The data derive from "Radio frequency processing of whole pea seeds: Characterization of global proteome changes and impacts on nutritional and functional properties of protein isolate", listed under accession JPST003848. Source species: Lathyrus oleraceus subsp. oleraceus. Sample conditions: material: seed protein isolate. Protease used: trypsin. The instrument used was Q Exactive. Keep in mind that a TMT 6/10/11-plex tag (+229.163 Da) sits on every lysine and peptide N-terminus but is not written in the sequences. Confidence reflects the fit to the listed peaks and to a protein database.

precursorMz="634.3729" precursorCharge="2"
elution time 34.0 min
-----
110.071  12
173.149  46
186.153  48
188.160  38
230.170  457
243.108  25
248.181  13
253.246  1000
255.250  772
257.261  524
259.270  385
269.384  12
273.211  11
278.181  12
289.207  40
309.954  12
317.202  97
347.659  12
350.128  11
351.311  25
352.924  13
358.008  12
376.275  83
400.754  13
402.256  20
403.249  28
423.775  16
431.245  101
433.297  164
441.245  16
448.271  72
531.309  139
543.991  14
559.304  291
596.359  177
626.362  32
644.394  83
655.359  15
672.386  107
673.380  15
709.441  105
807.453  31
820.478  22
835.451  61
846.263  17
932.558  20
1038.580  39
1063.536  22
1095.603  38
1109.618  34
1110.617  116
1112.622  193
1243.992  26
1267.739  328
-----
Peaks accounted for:
y1 +K: 376.275
y2 +G: 433.297
y3 +Y: 596.359
y4 +L: 709.441
b1 +S: 317.202
b2 +N: 431.245
b3 +Q: 559.304
b4 +L: 672.386
b5 +Y: 835.451
y5-NH3: 820.478
b4-NH3: 655.359
a1: 289.207
a2: 403.249
a3: 531.309
a4: 644.394
a5: 807.453
prec: 1267.739
tag ion: 230.170
Shortlist:
1. SNQLYGK - firm, 99%
Modified residues: only the fixed ones | Molecular formula: C51[13C]8H96N12[15N]2O16 | Mass error: -2.0 ppm | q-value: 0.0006 | Source protein: Fe2OG dioxygenase domain-containing protein (KIW84_072556, A0A9D4VLA9) | Position in protein: 352-358 | Precursor neutral mass: 1266.731 Da | Residues the ladder does not order: none